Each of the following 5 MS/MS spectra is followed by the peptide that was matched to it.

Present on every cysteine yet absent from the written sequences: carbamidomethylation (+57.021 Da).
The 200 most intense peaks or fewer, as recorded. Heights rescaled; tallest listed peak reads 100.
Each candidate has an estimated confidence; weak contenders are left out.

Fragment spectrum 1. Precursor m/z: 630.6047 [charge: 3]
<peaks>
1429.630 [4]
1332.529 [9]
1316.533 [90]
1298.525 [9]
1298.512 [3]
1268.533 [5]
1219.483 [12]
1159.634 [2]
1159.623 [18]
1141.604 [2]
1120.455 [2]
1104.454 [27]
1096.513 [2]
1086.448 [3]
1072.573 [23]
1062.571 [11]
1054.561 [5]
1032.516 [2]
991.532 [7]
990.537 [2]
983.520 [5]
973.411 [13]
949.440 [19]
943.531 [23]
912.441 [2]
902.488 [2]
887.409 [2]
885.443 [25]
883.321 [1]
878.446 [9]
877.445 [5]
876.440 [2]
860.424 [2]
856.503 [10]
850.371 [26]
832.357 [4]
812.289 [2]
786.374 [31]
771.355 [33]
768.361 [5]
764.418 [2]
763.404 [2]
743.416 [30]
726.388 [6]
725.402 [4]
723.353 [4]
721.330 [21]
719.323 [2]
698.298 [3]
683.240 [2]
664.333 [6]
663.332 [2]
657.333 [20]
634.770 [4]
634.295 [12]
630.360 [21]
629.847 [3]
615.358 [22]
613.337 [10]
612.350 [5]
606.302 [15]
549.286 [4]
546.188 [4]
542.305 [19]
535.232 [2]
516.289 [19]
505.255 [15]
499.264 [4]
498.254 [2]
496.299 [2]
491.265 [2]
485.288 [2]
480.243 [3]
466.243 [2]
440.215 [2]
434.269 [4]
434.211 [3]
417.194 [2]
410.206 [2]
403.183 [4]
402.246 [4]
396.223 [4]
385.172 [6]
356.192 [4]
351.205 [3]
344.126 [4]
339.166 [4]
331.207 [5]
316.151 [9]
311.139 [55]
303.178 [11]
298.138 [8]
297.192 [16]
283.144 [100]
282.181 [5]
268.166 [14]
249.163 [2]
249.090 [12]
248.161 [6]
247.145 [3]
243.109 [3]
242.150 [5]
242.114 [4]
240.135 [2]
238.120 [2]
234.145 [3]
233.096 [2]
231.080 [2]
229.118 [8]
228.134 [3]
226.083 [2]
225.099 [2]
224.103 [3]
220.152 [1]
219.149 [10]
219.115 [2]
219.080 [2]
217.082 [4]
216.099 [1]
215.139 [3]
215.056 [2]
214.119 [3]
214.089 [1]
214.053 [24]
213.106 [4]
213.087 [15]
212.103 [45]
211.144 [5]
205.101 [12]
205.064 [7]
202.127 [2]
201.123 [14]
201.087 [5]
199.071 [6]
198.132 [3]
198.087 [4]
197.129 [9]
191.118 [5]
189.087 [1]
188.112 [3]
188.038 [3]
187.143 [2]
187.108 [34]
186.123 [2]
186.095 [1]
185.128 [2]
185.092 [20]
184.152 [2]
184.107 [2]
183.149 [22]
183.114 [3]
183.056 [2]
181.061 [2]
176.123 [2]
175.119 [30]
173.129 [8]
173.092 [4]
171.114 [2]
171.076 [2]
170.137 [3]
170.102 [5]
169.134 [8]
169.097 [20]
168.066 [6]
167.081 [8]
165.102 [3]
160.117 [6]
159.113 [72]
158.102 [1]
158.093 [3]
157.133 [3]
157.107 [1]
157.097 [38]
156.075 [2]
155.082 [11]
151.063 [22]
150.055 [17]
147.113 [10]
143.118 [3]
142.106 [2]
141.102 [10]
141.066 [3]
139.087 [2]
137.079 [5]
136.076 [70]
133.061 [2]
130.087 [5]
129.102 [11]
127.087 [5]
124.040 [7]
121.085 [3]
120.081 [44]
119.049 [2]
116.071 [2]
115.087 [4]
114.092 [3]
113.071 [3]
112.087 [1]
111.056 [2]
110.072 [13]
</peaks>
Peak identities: 175.119 -> y_1, 303.178 -> y_2, 505.255 -> y_4, 634.295 -> y_5, 771.355 -> y_6, 973.411 -> y_8, 1104.454 -> y_9, 1219.483 -> y_10, 1316.533 -> y_11, 1429.630 -> y_12, 249.090 -> b_2, 157.107 -> y_1-H2O, 158.093 -> y_1-NH3, 417.194 -> y_3-NH3, 1086.448 -> y_9-H2O, 1298.525 -> y_11-H2O, 185.092 -> b_2-CH4SO, 231.080 -> b_2-H2O, 242.114 -> b_3-CH4SO, 110.072 -> H immonium, 112.087 -> R-NH3 immonium, 176.123 -> y_1 iso1, 186.095 -> b_2-CH4SO iso1
Interpretation: TM(+15.99)GGPLPDMSDHEAMQR with an M+1 precursor - almost certain
Chemical formula: C75H121N23O28S3
Cleavages seen: 11 of 16

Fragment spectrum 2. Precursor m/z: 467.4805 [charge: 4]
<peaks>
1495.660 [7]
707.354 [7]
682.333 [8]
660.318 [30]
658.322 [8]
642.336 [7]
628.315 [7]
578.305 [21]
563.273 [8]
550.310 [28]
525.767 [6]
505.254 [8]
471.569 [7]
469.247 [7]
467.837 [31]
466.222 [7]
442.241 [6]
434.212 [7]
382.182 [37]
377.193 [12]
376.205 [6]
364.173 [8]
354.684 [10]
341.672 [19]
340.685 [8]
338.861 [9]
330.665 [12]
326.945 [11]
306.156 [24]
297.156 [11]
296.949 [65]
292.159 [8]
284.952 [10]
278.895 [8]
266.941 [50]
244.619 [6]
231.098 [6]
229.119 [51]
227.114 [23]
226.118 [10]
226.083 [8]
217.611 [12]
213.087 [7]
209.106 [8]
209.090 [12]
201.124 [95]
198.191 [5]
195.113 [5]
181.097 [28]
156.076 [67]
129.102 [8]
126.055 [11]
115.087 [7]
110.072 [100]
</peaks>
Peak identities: 156.076 -> y_1, 227.114 -> y_2, 364.173 -> y_3, 563.273 -> y_5, 660.318 -> y_6, 330.665 -> y_6^2, 658.322 -> y_13^2, 471.569 -> y_14^3, 229.119 -> b_2, 201.124 -> a_2, 195.113 -> internal PP, 297.156 -> internal PAQ, 306.156 -> internal PAH, 377.193 -> internal PAHA, 434.212 -> internal PAQH, 505.254 -> internal PAQHA, 110.072 -> H immonium
Interpretation: VEEPPPAHAHAAPAQHAH - highly likely
Chemical formula: C82H119N27O24
Mass error: +0.4 ppm
Cleavages seen: 8 of 17

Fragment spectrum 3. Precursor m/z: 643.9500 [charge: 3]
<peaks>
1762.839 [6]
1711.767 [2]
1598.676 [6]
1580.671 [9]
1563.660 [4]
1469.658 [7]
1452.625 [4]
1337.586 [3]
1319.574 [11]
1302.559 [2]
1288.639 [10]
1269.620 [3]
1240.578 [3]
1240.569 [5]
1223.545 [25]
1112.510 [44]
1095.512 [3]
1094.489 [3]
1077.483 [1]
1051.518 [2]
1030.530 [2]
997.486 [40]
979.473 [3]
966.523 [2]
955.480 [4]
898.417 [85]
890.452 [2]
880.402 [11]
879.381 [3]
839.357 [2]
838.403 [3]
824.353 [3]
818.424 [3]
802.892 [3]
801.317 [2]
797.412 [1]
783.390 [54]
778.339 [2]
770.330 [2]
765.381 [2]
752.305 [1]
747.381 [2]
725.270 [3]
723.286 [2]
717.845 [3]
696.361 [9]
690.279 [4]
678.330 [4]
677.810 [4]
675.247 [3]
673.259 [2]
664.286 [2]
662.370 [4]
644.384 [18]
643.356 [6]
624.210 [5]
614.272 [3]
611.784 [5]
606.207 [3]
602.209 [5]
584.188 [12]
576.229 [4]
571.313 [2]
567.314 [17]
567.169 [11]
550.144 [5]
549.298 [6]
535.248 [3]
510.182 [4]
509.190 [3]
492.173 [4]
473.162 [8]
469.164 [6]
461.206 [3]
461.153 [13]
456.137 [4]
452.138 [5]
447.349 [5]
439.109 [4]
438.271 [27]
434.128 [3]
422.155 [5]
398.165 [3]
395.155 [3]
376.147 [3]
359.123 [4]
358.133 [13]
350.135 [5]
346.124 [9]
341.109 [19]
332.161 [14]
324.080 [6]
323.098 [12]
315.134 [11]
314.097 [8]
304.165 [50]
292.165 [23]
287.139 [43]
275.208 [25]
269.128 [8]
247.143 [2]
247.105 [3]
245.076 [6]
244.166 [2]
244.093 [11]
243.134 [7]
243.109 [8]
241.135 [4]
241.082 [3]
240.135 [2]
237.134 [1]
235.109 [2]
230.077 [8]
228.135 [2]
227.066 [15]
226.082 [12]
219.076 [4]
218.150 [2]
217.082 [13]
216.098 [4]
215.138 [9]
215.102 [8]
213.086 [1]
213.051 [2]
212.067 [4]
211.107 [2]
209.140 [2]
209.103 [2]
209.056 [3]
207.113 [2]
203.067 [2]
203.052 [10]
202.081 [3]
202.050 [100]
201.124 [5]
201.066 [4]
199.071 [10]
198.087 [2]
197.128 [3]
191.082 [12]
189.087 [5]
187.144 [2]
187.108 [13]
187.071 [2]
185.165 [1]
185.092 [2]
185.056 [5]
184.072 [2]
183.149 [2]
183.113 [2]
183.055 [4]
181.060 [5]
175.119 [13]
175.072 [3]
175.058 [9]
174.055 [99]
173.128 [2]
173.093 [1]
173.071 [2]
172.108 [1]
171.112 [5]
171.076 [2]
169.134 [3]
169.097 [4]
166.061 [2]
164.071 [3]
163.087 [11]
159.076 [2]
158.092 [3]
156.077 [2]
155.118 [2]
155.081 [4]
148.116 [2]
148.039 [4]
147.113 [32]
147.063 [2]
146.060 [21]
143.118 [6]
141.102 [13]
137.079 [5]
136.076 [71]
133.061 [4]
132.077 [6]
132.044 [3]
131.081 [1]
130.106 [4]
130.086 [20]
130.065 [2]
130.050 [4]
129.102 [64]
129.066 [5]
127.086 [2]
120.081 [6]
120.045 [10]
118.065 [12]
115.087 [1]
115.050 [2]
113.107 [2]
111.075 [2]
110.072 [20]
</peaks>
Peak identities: 147.113 -> y_1, 275.208 -> y_2, 438.271 -> y_3, 567.314 -> y_4, 696.361 -> y_5, 783.390 -> y_6, 898.417 -> y_7, 997.486 -> y_8, 1112.510 -> y_9, 1240.569 -> y_10, 677.810 -> y_11^2, 1598.676 -> y_13, 1711.767 -> y_14, 332.161 -> b_2, 461.206 -> b_3, 576.229 -> b_4, 690.279 -> b_5, 129.102 -> y_1-H2O, 130.086 -> y_1-NH3, 549.298 -> y_4-H2O, 765.381 -> y_6-H2O, 880.402 -> y_7-H2O, 979.473 -> y_8-H2O, 1223.545 -> y_10-NH3, 611.784 -> y_10-H2O^2, 1337.586 -> y_11-NH3, 1452.625 -> y_12-NH3, 1580.671 -> y_13-H2O, 191.082 -> a_1, 304.165 -> a_2, 175.072 -> internal DS-CO, 185.056 -> internal DS-H2O, 187.108 -> internal DV-CO, 189.087 -> internal SE-CO, 199.071 -> internal SE-H2O, 202.081 -> internal DN-CO, 203.067 -> internal DS, 215.102 -> internal DV, 215.138 -> internal LE-CO, 216.098 -> internal QD-CO, 217.082 -> internal SE, 227.066 -> internal ED-H2O, 230.077 -> internal DN, 243.109 -> internal NQ, 243.134 -> internal LE, 244.093 -> internal QD, 245.076 -> internal ED, 292.165 -> internal YK, 341.109 -> internal EDN-H2O, 346.124 -> internal SEE, 358.133 -> internal DNQ, 359.123 -> internal EDN, 422.155 -> internal EEY, 461.153 -> internal DSEE, 473.162 -> internal DNQD, 509.190 -> internal SEEY, 136.076 -> Y immonium, 137.079 -> Y immonium iso1, 148.116 -> y_1 iso1
Interpretation: W(+31.99)LEDNQDVDSEEYKK - highly likely
Chemical formula: C82H120N20O34
Mass error: +0.3 ppm
Cleavages seen: 14 of 14

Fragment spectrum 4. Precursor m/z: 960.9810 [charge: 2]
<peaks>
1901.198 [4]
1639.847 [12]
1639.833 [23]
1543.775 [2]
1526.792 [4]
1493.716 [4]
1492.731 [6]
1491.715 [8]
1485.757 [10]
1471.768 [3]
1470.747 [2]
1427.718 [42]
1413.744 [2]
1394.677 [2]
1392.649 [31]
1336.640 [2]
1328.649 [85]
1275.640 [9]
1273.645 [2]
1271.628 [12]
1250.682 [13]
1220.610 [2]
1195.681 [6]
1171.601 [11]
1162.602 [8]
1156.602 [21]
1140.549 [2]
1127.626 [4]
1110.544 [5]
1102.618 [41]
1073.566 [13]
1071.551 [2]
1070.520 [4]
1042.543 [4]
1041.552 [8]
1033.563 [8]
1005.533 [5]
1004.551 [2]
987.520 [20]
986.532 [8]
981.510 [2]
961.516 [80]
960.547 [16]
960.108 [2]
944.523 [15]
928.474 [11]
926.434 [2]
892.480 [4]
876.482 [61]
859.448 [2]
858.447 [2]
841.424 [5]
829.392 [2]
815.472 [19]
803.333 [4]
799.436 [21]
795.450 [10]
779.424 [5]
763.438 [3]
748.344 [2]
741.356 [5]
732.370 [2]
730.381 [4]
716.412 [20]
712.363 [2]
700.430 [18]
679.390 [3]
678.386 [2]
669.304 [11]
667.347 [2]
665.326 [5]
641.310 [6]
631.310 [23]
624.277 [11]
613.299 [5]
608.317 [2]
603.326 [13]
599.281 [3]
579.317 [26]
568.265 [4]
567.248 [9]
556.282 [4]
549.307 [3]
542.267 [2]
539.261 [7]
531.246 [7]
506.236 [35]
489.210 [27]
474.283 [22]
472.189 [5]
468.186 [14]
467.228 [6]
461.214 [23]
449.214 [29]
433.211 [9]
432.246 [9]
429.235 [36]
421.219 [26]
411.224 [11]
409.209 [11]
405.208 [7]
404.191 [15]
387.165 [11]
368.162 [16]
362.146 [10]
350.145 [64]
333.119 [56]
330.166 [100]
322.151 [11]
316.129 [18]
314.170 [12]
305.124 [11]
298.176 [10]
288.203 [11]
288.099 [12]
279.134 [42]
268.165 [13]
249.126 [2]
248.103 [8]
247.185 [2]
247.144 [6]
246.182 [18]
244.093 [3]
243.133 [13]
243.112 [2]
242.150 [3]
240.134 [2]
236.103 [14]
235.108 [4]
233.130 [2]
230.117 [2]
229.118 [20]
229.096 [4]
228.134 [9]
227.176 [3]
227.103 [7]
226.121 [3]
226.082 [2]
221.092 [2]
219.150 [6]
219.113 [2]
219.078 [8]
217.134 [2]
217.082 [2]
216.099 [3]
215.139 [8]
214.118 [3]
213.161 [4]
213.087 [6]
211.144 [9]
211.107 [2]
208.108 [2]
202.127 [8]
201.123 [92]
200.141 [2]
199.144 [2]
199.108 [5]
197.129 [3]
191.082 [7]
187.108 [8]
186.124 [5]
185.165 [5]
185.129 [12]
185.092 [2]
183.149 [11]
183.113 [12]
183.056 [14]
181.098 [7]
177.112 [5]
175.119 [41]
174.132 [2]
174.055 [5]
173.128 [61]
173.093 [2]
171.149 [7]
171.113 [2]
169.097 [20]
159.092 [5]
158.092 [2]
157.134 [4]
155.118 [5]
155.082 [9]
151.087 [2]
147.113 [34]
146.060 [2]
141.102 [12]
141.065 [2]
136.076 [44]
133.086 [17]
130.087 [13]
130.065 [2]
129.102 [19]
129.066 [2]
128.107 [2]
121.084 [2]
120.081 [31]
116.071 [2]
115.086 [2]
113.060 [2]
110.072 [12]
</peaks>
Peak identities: 175.119 -> y_1, 288.203 -> y_2, 474.283 -> y_3, 603.326 -> y_4, 716.412 -> y_5, 815.472 -> y_6, 944.523 -> y_7, 1073.566 -> y_8, 1220.610 -> y_9, 1392.649 -> y_11, 1491.715 -> y_12, 201.123 -> b_2, 330.166 -> b_3, 429.235 -> b_4, 158.092 -> y_1-NH3, 1156.602 -> y_9-CH4SO, 1271.628 -> y_10-CH4SO, 1328.649 -> y_11-CH4SO, 1427.718 -> y_12-CH4SO, 1526.792 -> y_13-CH4SO, 183.113 -> b_2-H2O, 411.224 -> b_4-H2O, 1140.549 -> b_11-CH4SO, 173.128 -> a_2, 928.474 -> precursor-CH4SO^2, 159.092 -> W immonium, 174.132 -> a_2 iso1, 202.127 -> b_2 iso1
Interpretation: SLEVVGDM(+15.99)EEVLEWLR with an M+1 precursor - highly likely
Chemical formula: C84H134N20O29S
Cleavages seen: 13 of 15

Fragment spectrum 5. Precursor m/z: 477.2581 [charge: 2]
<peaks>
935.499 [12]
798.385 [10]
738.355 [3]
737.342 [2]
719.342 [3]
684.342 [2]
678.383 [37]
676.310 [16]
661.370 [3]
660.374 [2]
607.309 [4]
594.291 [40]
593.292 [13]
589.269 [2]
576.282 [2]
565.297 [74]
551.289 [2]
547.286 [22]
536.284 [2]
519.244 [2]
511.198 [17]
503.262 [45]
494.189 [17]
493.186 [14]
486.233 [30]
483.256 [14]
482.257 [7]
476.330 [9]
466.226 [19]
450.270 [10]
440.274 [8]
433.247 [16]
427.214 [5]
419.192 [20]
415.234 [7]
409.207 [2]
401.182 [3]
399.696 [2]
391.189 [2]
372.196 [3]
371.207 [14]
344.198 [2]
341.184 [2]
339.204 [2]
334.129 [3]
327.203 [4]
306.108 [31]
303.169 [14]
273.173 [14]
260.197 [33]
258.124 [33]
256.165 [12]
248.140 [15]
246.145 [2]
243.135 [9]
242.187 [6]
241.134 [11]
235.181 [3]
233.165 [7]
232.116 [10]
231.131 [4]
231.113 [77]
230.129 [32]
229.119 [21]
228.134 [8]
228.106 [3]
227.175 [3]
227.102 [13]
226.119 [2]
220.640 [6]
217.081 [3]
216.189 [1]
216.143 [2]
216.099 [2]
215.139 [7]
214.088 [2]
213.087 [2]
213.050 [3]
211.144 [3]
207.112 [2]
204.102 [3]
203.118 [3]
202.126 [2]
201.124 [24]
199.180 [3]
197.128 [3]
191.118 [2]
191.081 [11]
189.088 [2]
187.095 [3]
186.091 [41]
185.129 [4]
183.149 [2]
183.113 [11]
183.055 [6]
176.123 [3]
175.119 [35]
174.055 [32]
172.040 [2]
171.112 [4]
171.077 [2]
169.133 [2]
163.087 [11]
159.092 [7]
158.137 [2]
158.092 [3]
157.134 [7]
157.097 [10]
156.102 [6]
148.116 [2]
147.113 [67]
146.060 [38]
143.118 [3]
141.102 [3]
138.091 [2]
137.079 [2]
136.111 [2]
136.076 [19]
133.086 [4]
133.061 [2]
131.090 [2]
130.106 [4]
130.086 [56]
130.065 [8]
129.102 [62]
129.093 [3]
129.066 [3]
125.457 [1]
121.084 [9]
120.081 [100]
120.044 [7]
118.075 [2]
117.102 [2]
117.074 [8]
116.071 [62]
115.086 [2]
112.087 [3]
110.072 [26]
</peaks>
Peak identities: 147.113 -> y_1, 260.197 -> y_2, 450.270 -> y_3, 565.297 -> y_4, 678.383 -> y_5, 129.102 -> y_1-H2O, 130.086 -> y_1-NH3, 242.187 -> y_2-H2O, 433.247 -> y_3-NH3, 547.286 -> y_4-H2O, 660.374 -> y_5-H2O, 258.124 -> b_2-H2O, 371.207 -> b_3-H2O, 372.196 -> b_3-NH3, 486.233 -> b_4-H2O, 676.310 -> b_5-H2O, 248.140 -> a_2, 419.192 -> internal LDW(+3.99), 120.081 -> F immonium, 159.092 -> W immonium, 121.084 -> F immonium iso1, 130.106 -> y_1-H2O iso1, 131.090 -> y_1-NH3 iso1, 148.116 -> y_1 iso1
Interpretation: QFLDW(+3.99)LK - highly likely
Chemical formula: C46H68N10O12
Mass error: -0.2 ppm
Cleavages seen: 5 of 6

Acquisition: Species in the dataset: Spodoptera frugiperda and Trichoplusia ni. Enzyme: trypsin. Fragment m/z values are singly charged equivalents where a charge could be assigned, and as recorded otherwise.